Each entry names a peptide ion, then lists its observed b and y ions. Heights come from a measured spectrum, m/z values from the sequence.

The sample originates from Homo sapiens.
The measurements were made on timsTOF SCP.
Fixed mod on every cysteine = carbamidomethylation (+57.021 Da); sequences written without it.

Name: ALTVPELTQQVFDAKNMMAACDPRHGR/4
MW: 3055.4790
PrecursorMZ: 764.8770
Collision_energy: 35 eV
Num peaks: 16
286.1761 999 b3
311.6802 712 y5++
369.1937 177 y6++
369.1993 299 y3
385.2445 114 b4
585.7664 215 y10++
622.3532 426 y5
708.3081 93 y12++
772.3556 388 y13++
807.8741 42 y14++
897.4108 223 y7
938.9218 245 y16++
953.5302 38 b9
988.4560 181 y17++
1052.4854 211 y18++
1160.5603 101 b21++

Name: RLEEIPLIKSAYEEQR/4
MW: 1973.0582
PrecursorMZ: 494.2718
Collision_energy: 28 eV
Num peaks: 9
270.1924 631 b2
303.1775 513 y2
399.2350 999 b3
528.2776 276 b4
561.2627 605 y4
625.8770 447 b11++
641.3617 789 b5
724.3260 723 y5
882.3952 670 y7

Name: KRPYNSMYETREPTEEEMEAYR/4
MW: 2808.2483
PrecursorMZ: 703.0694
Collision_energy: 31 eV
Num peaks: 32
285.2033 647 b2
330.1848 743 b5++
338.1823 847 y2
373.7008 999 b6++
382.2561 168 b3
409.2194 591 y3
439.2211 576 b7++
464.1975 328 y7++
520.7527 583 b8++
538.2620 895 y4
585.2740 583 b9++
627.7690 160 y10++
659.3624 160 b5
669.3025 903 y5
713.8484 344 b11++
746.3944 639 b6
770.3408 352 y12++
778.3698 408 b12++
798.3451 144 y6
820.8647 480 y13++
826.8961 480 b13++
877.4200 160 b14++
877.4349 176 b7
885.3860 416 y14++
927.3876 631 y7
941.9412 224 b15++
966.9177 607 y15++
1006.4625 208 b16++
1040.4982 296 b8
1070.9839 72 b17++
1075.9539 376 y17++
1136.5040 376 b18++

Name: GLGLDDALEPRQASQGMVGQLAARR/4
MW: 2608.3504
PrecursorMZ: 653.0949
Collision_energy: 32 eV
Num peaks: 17
228.1343 728 b3
341.2183 532 b4
357.7221 345 y6++
386.2328 663 y7++
456.2453 364 b5
473.2943 719 y4
501.2873 607 y9++
529.7980 598 y10++
571.2722 514 b6
586.3784 644 y5
637.3433 728 y12++
642.3093 495 b7
736.8912 999 y14++
755.3934 486 b8
771.4584 355 y7
863.4681 430 y16++
870.5268 290 y8

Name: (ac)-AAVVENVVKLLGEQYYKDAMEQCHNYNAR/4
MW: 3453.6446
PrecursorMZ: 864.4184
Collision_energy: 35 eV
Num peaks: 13
284.1605 477 b3
383.2289 539 b4
387.6857 592 y6++
512.2715 477 b5
523.2623 699 y4
589.8608 389 b11++
626.3144 451 b6
637.3052 416 y5
725.3828 548 b7
754.8039 999 y12++
774.3641 80 y6
818.8514 424 y13++
1065.6302 380 b10

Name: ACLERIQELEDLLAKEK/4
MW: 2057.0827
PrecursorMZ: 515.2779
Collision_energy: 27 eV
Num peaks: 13
238.1474 839 y4++
276.1554 626 y2
404.2504 653 y3
436.2263 293 b7++
475.2875 706 y4
500.7477 813 b8++
588.3715 759 y5
630.3028 999 b5
701.4556 320 y6
816.4825 266 y7
857.4727 120 y14++
945.5251 813 y8
1000.4880 759 b8

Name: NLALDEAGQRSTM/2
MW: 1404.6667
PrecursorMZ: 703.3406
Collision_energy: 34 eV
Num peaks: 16
228.1343 389 b2
251.1060 999 y2
299.1714 798 b3
412.2554 319 b4
494.2391 326 y4
527.2824 423 b5
622.2977 180 y5
656.3250 340 b6
679.3192 222 y6
750.3563 430 y7
784.3835 486 b8
879.3989 305 y8
994.4258 125 y9
1068.5432 270 b10
1107.5099 555 y10
1178.5470 354 y11

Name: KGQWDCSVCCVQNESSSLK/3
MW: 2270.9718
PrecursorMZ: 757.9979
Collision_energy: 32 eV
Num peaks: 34
260.1969 204 y2
314.1823 162 b3
347.2289 213 y3
382.6929 250 y7++
388.1632 42 b6++
431.6793 375 b7++
434.2609 259 y4
446.7222 342 y8++
481.2134 467 b8++
496.2564 472 y9++
500.2616 236 b4
521.2930 227 y5
561.2288 772 b9++
576.2717 370 y10++
615.2885 999 b5
641.2441 490 b10++
650.3356 384 y6
656.2870 550 y11++
690.7783 370 b11++
749.3372 264 y13++
754.8076 356 b12++
764.3785 601 y7
775.3192 462 b6
811.8290 65 b13++
862.3512 259 b7
876.3503 204 b14++
886.8660 282 y15++
892.4371 412 y8
961.4196 638 b8
991.5055 217 y9
1121.4503 259 b9
1151.5361 83 y10
1281.4810 240 b10
1311.5668 264 y11

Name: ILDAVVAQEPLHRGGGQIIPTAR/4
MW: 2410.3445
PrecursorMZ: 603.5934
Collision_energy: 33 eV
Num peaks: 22
227.1754 449 b2
342.2024 496 b3
413.2395 309 b4
428.2560 329 y8++
444.2565 731 y4
485.2774 60 y10++
512.3079 215 b5
557.3406 174 y5
563.3280 550 y11++
631.8575 537 y12++
670.4246 456 y6
682.4134 570 b7
688.3995 516 y13++
736.9258 999 y14++
778.9308 221 b15++
798.4832 174 y7
801.4471 557 y15++
865.4764 429 y16++
900.9950 261 y17++
912.5261 362 y9
950.5292 422 y18++
969.5476 215 y10

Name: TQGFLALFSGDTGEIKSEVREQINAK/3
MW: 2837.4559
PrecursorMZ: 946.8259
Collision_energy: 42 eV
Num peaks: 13
230.1135 471 b2
287.1350 781 b3
332.1928 436 y3
434.2034 999 b4
547.2875 678 b5
573.3355 379 y5
618.3246 792 b6
731.4086 471 b7
851.4601 597 y15++
941.4651 769 b18++
981.0004 436 y18++
1111.0765 562 y20++
1146.5951 666 y21++

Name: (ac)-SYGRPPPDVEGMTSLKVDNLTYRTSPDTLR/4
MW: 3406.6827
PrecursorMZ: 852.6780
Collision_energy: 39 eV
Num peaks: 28
350.6743 410 b6++
389.2507 509 y3
456.7141 417 b8++
506.2358 708 b4
506.2484 509 b9++
570.7697 503 b10++
599.2804 999 b11++
601.3304 238 y5
603.2885 430 b5
664.8006 596 b12++
688.3624 86 y6
700.3413 364 b6
715.3245 60 b13++
718.8782 655 y12++
776.3917 344 y13++
789.4101 245 y7
825.9259 423 y14++
879.4300 490 b16++
889.9734 602 y15++
912.4210 344 b8
946.5154 298 y16++
986.4777 73 b18++
990.0314 291 y17++
1011.4894 258 b9
1040.5553 73 y18++
1140.5320 60 b10
1150.5649 251 b21++
1197.5535 304 b11

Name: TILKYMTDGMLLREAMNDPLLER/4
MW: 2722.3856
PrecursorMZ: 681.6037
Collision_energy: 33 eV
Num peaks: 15
304.1616 999 y2
314.1949 720 y5++
417.2456 451 y3
494.2500 327 y8++
530.3297 913 y4
619.3813 490 b5
627.3824 413 y5
634.3249 893 b11++
672.3405 720 y11++
742.4094 240 y6
750.4219 567 b6
868.9573 279 b15++
987.4928 461 y8
1049.0125 596 b18++
1053.0131 96 y18++